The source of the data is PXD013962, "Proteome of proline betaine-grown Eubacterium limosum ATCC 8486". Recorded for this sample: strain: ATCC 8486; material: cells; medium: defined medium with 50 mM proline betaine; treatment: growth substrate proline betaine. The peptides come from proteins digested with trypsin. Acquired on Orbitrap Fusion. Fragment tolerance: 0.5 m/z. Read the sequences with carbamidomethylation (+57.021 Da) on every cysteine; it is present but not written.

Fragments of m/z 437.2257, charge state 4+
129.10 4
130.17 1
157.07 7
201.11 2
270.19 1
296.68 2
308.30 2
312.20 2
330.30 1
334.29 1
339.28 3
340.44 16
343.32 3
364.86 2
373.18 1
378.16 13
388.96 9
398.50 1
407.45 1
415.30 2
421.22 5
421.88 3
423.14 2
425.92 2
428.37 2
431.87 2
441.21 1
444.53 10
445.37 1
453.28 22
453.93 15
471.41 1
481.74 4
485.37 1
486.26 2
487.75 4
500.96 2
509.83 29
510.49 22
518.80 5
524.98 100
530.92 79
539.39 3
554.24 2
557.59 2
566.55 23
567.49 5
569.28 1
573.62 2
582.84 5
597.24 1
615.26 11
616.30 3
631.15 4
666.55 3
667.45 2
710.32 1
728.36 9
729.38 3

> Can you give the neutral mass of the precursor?
Using (m/z − 1.00728) × 4, the mass is 1744.874 Da.

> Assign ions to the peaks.
y5++ at 339.28 | y6++ at 388.96 | y7++ at 453.28 | y8++ at 509.83 | y8+++ at 340.44 | y9++ at 566.55 | y9+++ at 378.16 | y11++ at 666.55 | y13+++ at 530.92 | b4 at 415.30 | b5 at 486.26 | b6 at 615.26 | b7 at 728.36 | b7++ at 364.86 | b14+++ at 524.98 | a2 at 129.10 | b6 13C at 616.30 | b7 13C at 729.38

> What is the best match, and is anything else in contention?
GVEEAEIIEVIDHHR
P(correct): 99%